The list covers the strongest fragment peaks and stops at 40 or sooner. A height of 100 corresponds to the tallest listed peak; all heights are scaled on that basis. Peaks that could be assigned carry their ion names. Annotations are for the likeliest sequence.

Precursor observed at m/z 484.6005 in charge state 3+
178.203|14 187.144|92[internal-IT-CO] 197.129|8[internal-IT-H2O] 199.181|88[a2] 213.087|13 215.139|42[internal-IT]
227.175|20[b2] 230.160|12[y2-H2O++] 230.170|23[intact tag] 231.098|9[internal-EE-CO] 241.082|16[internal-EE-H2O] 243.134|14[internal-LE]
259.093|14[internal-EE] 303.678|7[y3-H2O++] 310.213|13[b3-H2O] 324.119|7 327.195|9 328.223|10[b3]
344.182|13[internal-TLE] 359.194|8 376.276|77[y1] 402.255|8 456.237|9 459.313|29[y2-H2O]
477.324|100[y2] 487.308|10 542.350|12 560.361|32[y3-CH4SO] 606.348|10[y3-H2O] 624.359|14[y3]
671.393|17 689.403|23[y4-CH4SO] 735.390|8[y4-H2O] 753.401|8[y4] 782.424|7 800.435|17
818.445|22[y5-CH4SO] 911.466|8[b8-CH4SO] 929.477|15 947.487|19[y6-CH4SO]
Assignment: LITLEEEM(ox)TK(tmt)
Confidence: 0.99
Alternative assignments: none in contention
Mods: oxidation on M8 and a TMT 6/10/11-plex tag on K10; Molecular formula: C60[13C]4H111N12[15N]O22S; Calculated monoisotopic mass: 1450.7792 Da; Backbone bonds with an ion: 6 of 9; Organism: Mus musculus; Residues whose order the peaks leave open: L4-E6

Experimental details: Source species: Mus musculus. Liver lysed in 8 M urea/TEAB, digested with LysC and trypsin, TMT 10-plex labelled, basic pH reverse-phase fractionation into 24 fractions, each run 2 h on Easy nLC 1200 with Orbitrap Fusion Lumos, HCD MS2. The peptides result from digestion with trypsin. Acquired on Orbitrap Fusion Lumos with HCD.